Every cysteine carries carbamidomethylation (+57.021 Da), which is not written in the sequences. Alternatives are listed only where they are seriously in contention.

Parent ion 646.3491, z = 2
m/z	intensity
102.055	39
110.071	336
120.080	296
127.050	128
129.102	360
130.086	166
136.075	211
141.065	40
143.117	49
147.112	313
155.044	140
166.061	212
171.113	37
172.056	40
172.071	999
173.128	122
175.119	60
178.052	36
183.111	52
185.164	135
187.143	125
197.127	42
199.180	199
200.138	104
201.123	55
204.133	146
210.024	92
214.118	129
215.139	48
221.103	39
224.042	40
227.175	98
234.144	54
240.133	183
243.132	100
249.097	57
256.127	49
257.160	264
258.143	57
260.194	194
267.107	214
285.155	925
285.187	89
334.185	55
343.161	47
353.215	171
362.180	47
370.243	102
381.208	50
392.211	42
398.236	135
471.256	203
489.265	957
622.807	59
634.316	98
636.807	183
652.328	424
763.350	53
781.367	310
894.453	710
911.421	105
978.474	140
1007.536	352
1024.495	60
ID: GNIIIEYPGTSK [almost certain, 99%]
Calculated mass: 1290.6820 Da | Mass error: +1.3 ppm | Explained intensity: 65% | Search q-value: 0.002 | From protein: Acetylornithine deacetylase (argE, P54638) | Position in protein: 78-89 | Measured neutral mass: 1290.684 Da
Peaks accounted for: 147.112 (y1); 234.144 (y2); 392.211 (y4); 489.265 (y5); 652.328 (y6); 781.367 (y7); 894.453 (y8); 1007.536 (y9); 172.071 (b2); 285.155 (b3); 398.236 (b4); 129.102 (y1-H2O); 130.086 (y1-NH3); 471.256 (y5-H2O); 634.316 (y6-H2O); 155.044 (b2-NH3); 381.208 (b4-NH3); 257.160 (a3); 370.243 (a4); 199.180 (internal-II-CO); 215.139 (internal-IE-CO); 227.175 (internal-II); 243.132 (internal-IE); 256.127 (internal-PGT); 343.161 (internal-PGTS); 102.055 (E immonium); 136.075 (Y immonium)

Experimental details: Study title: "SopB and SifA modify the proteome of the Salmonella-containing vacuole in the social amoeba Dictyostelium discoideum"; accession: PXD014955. The study covers Dictyostelium discoideum and Salmonella enterica subsp. enterica serovar Typhimurium str. 14028S. The study asks how the Salmonella Typhimurium effectors SopB and SifA remodel the Salmonella-containing vacuole in the amoeba Dictyostelium discoideum. Fractions enriched in the vacuoles were isolated from amoebae infected with wild-type, sopB or sifA bacteria and analysed by gel-fractionated shotgun proteomics. Sample details: fraction: gel slice 5. Digestion was done with trypsin. The fragmentation method was HCD, and the measurements were made on Q Exactive.